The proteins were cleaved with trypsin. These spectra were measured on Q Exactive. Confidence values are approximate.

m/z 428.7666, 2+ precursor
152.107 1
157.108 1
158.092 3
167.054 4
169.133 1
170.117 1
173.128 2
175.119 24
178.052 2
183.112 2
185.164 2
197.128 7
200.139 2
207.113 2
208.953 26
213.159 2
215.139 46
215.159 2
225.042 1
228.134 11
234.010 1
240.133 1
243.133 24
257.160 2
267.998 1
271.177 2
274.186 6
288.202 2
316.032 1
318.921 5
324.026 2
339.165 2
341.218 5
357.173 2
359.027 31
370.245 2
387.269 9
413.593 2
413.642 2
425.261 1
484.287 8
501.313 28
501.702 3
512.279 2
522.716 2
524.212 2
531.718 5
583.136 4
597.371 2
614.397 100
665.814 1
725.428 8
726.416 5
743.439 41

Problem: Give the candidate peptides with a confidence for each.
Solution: LELNLVR (prob. 0.99)

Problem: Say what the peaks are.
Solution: 157.108 [y1-H2O], 158.092 [y1-NH3], 175.119 [y1], 185.164 [int LV-CO], 200.139 [int LN-CO], 213.159 [int LV], 215.139 [a2], 228.134 [int LN], 243.133 [b2], 257.160 [y2-NH3], 274.186 [y2], 339.165 [int ELN-H2O], 341.218 [int LNL], 357.173 [int ELN], 370.245 [y3-NH3], 387.269 [y3], 484.287 [y4-NH3], 501.313 [y4], 597.371 [y5-NH3], 614.397 [y5], 725.428 [y6-H2O], 726.416 [y6-NH3], 743.439 [y6]